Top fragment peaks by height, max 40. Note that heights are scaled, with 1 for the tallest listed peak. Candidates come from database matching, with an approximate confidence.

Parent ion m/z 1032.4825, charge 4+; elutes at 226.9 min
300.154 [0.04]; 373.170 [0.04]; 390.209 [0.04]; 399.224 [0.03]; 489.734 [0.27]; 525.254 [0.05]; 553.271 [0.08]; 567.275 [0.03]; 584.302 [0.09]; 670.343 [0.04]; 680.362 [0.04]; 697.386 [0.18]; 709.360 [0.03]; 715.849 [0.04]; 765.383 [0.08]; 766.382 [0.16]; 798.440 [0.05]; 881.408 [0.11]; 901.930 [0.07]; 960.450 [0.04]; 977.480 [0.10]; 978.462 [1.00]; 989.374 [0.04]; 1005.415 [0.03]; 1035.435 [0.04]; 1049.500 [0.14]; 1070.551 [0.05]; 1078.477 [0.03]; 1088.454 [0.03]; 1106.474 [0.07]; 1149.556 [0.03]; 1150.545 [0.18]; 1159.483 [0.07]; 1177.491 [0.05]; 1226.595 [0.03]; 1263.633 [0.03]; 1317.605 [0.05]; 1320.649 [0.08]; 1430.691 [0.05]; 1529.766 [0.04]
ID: LDAVNAITSNASC[Carbamidomethyl]IVSDAVAGIC[Carbamidomethyl]C[Carbamidomethyl]ENTGLTAPN[Deamidated]GGVYTNR
Confidence: 90%
PTMs: carbamidomethylation on C13, carbamidomethylation on C23, carbamidomethylation on C24 and deamidation on N33
Formula: C169H276N50O64S3
Calculated mass: 4125.9042 Da
Share of listed intensity explained: 79%
Bond coverage: 19 of 39
Order not shown by the fragments: L1-A3, N5-A6, S9-A11, S12-C13, S16-T27, G35-V36, T38-R40
Peaks accounted for: 300.154 is b3, 373.170 is int(VSDA), 390.209 is y3, 399.224 is b4, 489.734 is y9²⁺, 525.254 is y10²⁺, 553.271 is y4, 567.275 is b6-NH3, 584.302 is b6, 680.362 is b7-NH3, 697.386 is b7, 709.360 is y6, 766.382 is y7, 798.440 is b8, 881.408 is y8, 960.450 is y9-H2O, 978.462 is y9, 1049.500 is y10, 1070.551 is b11, 1150.545 is y11, 1263.633 is y12, 1317.605 is b13, 1320.649 is y13, 1430.691 is b14, 1529.766 is b15

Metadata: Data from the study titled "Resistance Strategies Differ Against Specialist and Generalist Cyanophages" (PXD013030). Conditions of this sample: organism: Synechococcus; treatment: uninfected. Protease used: trypsin. Acquisition details: instrument Q Exactive, fragmentation HCD.